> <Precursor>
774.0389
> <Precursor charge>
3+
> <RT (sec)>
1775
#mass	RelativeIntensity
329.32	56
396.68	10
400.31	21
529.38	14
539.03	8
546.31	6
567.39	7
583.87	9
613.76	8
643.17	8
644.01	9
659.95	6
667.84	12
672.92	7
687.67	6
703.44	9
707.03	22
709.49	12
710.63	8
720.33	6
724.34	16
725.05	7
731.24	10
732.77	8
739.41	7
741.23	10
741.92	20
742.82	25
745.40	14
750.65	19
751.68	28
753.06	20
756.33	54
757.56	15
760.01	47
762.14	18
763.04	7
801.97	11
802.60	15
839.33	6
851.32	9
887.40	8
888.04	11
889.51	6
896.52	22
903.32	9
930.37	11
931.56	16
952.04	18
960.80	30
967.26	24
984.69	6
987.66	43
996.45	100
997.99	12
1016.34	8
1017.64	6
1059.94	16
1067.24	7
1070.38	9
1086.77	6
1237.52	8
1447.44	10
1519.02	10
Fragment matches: 329.32 [y3] | 400.31 [y4] | 529.38 [y5] | 745.40 [y7] | 802.60 [y8] | 567.39 [y11(2+)] | 709.49 [y14(2+)] | 756.33 [b9] | 667.84 [b14(2+)] | 724.34 [b15(2+)] | 760.01 [b16(2+)] | 896.52 [b19(2+)] | 960.80 [b20(2+)] | 996.45 [b21(2+)] | 644.01 [y13-H2O(2+)] | 931.56 [y18-H2O(2+)] | 967.26 [y19-H2O(2+)] | 739.41 [b9-NH3] | 887.40 [b19-H2O(2+)] | 952.04 [b20-H2O(2+)] | 987.66 [b21-H2O(2+)]
Top candidate: AIGAGADTVM[Oxidation]LGNM[Oxidation]LAGTDEAPGR 0.90
PTMs: oxidation on M10 and oxidation on M14
Molecular formula: C94H158N28O36S2
Error: +4.9 ppm
Share of listed intensity explained: 54%
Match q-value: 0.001
Protein: Inosine-5'-monophosphate dehydrogenase (Tb05.1P6.110, Q57ZS7)
Organism: Trypanosoma brucei

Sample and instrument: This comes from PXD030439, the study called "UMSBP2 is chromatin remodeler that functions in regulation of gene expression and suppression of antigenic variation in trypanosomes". The sample derives from Trypanosoma brucei. Sample conditions: material: cell lysate; treatment: affinity pull-down with TbUMSBP2 bait; extract: high-salt eluate, SDS-PAGE gel band, tryptic digest. Enzyme used for proteolysis: trypsin. Acquisition: CID on LTQ Orbitrap. Expect fragment mass errors of up to 0.5 m/z.